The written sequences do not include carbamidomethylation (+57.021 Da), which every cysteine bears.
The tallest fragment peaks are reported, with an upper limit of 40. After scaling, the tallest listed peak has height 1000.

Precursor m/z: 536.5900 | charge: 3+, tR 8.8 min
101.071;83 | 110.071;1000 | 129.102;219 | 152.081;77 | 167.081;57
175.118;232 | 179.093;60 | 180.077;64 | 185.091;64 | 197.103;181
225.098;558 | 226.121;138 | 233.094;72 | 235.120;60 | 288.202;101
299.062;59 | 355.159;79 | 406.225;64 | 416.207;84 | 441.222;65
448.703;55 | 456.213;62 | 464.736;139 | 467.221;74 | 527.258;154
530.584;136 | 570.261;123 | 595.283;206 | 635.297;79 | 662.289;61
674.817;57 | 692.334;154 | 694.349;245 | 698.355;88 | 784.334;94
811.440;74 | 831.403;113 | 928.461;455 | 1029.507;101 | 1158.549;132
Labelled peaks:
y1 +R: 175.118
y3 +YE: 467.221
y4 +Q: 595.283
y5 +V: 694.349
y6 +H: 831.403
y6²⁺: 416.207
y7 +P: 928.461
y7²⁺: 464.736
y8 +T: 1029.507
y9 +E: 1158.549
y11²⁺ +PQ: 692.334
b2 +HS: 225.098
y10-NH3²⁺: 635.297
b6-H2O: 662.289
b8-H2O²⁺: 448.703
a2: 197.103
p-H2O³⁺: 530.584
int(SP-H2O): 167.081
int(SP): 185.091
int(PH): 235.120
int(PQE): 355.159
imm Q: 101.071
imm H: 110.071
Best hit: HSPQETPHVQYER
Estimated confidence: 0.99
Formula: C69H102N22O23
Calculated monoisotopic mass: 1606.7488 Da
Error: -0.4 ppm
Observed mass: 1606.748 Da

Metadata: The peptides come from proteins digested with trypsin. The spectra were recorded on Orbitrap Exploris 480.